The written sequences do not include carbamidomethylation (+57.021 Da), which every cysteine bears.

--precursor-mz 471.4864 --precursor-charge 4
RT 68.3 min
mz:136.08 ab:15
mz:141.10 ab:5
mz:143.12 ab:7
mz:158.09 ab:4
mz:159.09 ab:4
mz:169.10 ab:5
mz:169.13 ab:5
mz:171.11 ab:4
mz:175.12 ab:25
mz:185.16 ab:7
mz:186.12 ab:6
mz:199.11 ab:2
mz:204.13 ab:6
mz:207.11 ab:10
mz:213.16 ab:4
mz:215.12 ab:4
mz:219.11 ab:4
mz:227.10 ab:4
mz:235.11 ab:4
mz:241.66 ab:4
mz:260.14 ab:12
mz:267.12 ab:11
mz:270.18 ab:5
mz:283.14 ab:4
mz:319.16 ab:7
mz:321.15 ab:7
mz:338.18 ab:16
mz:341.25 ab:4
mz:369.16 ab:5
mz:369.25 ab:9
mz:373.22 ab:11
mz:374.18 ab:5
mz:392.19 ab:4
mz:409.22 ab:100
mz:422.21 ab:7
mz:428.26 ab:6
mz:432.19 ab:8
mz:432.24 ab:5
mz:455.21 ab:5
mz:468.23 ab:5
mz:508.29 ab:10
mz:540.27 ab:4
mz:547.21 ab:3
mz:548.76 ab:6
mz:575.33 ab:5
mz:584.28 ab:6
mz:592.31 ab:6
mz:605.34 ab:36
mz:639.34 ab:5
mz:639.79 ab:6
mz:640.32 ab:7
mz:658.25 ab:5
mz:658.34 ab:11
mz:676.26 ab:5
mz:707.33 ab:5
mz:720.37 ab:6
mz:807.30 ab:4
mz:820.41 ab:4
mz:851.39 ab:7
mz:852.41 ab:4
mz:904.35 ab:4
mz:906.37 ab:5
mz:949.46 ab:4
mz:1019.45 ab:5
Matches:
#1 MKLVMEDGKMDPVAYR	99%
Modifications: none
Calculated monoisotopic mass: 1881.9151 Da
Mass error: +0.7 ppm
Matched intensity: 58%
From protein: Glutamine--tRNA ligase (QARS1, P47897)
Position in protein: 404-419
Measured neutral mass: 1881.916 Da
Assigned peaks: 136.08 = imm(Y) | 143.12 = int. VA-28 | 158.09 = y1-17 | 171.11 = int. VA | 175.12 = y1 | 185.16 = int. LV-28 | 186.12 = int. GK | 207.11 = int. AY-28 | 213.16 = int. LV | 235.11 = int. AY | 260.14 = b2 | 321.15 = y2-17 | 338.18 = y2 | 341.25 = int. KLV | 373.22 = b3 | 392.19 = y3-17 | 409.22 = y3 | 432.19 = int. DGKM | 508.29 = y4 | 605.34 = y5 | 639.79 = b11^2 | 720.37 = y6

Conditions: Source species: Homo sapiens. Experimental condition: material: cultured cells; fraction: HILIC fraction 13. The proteins underwent trypsin digestion. Precursors were fragmented using HCD.